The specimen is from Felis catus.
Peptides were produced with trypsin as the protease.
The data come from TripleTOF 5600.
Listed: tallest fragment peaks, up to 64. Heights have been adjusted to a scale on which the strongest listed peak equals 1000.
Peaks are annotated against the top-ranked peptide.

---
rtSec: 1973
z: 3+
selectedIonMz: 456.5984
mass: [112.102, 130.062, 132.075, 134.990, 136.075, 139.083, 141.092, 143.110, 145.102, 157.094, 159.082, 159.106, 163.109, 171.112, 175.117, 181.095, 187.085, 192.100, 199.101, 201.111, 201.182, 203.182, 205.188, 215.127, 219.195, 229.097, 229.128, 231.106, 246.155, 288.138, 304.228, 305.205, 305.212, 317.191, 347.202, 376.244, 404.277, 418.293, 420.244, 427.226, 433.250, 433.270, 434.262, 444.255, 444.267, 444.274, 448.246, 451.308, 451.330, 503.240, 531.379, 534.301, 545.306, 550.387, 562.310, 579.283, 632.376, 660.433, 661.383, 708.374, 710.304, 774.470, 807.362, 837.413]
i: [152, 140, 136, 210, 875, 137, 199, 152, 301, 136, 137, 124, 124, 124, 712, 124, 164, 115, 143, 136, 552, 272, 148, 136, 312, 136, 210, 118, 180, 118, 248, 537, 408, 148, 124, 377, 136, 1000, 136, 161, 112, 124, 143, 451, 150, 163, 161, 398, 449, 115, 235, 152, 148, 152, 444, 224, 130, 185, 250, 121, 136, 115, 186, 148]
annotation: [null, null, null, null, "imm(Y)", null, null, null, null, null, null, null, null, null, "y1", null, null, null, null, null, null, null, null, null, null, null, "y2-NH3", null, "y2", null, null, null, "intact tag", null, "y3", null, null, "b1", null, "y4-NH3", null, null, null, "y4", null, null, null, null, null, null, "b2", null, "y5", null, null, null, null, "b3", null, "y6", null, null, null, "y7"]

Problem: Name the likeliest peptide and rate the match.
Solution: (itraq8)-LLEYTPTAR
How sure: 0.99
Next best: none in contention

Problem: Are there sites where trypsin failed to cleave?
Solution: None.